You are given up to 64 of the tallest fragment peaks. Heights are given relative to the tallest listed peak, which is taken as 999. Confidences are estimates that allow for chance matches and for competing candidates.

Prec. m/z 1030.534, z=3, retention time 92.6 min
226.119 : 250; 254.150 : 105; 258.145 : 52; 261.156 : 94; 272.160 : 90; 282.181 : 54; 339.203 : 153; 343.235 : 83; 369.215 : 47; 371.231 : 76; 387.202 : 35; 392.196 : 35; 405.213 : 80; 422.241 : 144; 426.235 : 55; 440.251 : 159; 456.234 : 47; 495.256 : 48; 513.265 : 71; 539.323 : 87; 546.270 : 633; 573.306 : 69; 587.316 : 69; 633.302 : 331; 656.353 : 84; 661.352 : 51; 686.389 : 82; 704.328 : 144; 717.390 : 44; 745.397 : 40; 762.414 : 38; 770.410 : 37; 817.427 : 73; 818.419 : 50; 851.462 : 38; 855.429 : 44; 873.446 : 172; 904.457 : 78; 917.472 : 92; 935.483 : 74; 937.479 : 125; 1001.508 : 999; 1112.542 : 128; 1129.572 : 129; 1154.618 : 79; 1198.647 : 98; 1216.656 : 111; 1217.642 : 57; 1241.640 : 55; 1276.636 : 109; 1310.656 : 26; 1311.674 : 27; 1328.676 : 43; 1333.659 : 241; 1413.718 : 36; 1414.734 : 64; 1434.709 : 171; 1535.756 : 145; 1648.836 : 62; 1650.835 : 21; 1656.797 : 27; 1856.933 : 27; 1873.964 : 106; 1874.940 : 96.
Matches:
1. ISAVFSVSGSPLAPQLTTGFQPSLASPGMNK [almost certain]
PTMs: none | Chemical formula: C138H221N35O43S | Explained intensity: 75% | Residues whose order the peaks leave open: I1-A3, F5-S10, P11-A13, P14-Q15, L24-A25, P27-G28, N30-K31
Peaks accounted for:
- 226.119: internal PQ
- 254.150: b3-H2O
- 258.145: internal SAV
- 261.156: y2
- 272.160: b3
- 282.181: internal PLA
- 339.203: internal PQL
- 343.235: a4
- 369.215: internal SPLA
- 371.231: b4
- 392.196: y3
- 405.213: internal SAVF
- 426.235: internal QPSL
- 440.251: internal PQLT
- 546.270: y5
- 587.316: b6-H2O
- 633.302: y6
- 686.389: b7-H2O
- 817.427: y8
- 904.457: y9
- 917.472: b10-H2O
- 935.483: b10
- 937.479: y18 2+
- 1001.508: y10
- 1112.542: y11-NH3
- 1129.572: y11
- 1198.647: b13-H2O
- 1216.656: b13
- 1276.636: y12
- 1333.659: y13
- 1434.709: y14
- 1535.756: y15
- 1648.836: y16
- 1856.933: y18-NH3
- 1873.964: y18

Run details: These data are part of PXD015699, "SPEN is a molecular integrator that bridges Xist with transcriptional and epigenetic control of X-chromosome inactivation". This sample is of Mus musculus origin. Sample details: material: nuclear extract; extract: GFP-trap immunoprecipitate. Peptides were produced with trypsin as the protease. Acquisition details: instrument Q Exactive HF-X, fragmentation HCD.